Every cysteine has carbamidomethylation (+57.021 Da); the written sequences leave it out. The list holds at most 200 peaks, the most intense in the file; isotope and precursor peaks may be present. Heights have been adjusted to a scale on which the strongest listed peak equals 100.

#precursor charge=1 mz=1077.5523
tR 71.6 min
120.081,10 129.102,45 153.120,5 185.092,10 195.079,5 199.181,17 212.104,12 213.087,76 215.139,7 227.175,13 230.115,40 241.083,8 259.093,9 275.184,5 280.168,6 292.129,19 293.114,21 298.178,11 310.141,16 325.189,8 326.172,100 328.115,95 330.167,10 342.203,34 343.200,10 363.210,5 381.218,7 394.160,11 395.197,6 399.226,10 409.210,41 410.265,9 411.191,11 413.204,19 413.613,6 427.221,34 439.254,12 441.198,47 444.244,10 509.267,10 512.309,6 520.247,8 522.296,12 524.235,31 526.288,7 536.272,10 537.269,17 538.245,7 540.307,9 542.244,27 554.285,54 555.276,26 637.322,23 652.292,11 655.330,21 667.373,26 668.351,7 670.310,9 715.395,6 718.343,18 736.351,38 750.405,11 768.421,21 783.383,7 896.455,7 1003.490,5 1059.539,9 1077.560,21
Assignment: LIDPDLTQY
Reliability: 0.99
Modified residues: none
Elemental formula: C49H76N10O17
Theoretical neutral mass: 1076.5390 Da
Mass error: +5.6 ppm
Backbone bonds with an ion: 7 of 8
Taxon: Homo sapiens
Precursor neutral mass: 1076.545 Da
Ions assigned: 199.18 a2, 227.18 b2, 292.13 y2-H2O, 310.14 y2, 325.19 internal-LTQ-H2O, 326.17 internal-IDP, 328.12 internal-DPD, 330.17 internal-DLT, 342.20 b3, 343.20 internal-LTQ, 411.19 y3, 427.22 internal-PDLT, 439.25 b4, 441.20 internal-IDPD, 526.29 a5, 536.27 b5-H2O, 554.29 b5, 555.28 internal-PDLTQ, 667.37 b6, 718.34 y6-H2O, 736.35 y6, 750.41 b7-H2O, 768.42 b7, 896.46 b8, 1059.54 precursor-H2O

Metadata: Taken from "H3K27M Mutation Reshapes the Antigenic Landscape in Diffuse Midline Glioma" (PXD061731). Sample organism: Homo sapiens. Cell pellets lysed in CHAPS buffer; HLA-I complexes immunoprecipitated with W6/32 on magnetic protein A beads; acid elution, C18 cleanup, stepwise acetonitrile fractions pooled into three pools; nanoLC C18 90-min gradient, Orbitrap Exploris 480 DDA, HCD. The sample: strain: BT245; material: cells; genotype: H3K27M mutant (parental); health: diffuse midline glioma, H3K27-altered; treatment: untreated; medium: tumour stem medium; extract: HLA class I immunoprecipitation (W6/32). The peptides were not produced by a protease digestion step. Mass spectrometer Orbitrap Exploris 480, fragmentation HCD.